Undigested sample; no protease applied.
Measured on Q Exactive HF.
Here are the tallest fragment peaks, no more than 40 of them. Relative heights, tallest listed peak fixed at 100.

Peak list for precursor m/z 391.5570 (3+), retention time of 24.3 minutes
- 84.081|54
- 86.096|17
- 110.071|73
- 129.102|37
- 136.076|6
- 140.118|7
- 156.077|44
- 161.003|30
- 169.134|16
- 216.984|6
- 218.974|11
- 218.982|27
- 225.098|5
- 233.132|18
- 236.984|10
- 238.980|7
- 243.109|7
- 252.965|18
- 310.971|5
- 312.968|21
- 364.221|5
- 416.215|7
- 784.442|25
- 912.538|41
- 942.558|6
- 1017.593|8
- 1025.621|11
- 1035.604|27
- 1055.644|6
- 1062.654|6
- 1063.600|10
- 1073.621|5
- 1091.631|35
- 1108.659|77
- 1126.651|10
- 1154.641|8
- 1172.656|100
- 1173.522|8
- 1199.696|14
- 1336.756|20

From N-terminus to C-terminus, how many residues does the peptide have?
Its length is 10 residues.

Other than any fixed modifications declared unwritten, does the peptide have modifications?
Yes: oxidation on M1.

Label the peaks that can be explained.
156.077 → y1
243.109 → y2
784.442 → y7
912.538 → y8
1025.621 → y9
1017.593 → b9
225.098 → y2-H2O
233.132 → a2
1172.656 → p
84.081 → immonium K-NH3
86.096 → immonium L/I
110.071 → immonium H

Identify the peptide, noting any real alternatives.
M[+15.9949]LKGRKSLSH
Confidence: 0.99
Next best: nothing close
Probably co-isolated: KVHGSLARAGKVRGQ [z=4] - y9 942.558, y10 1055.644, y12 1199.696, y13 1336.756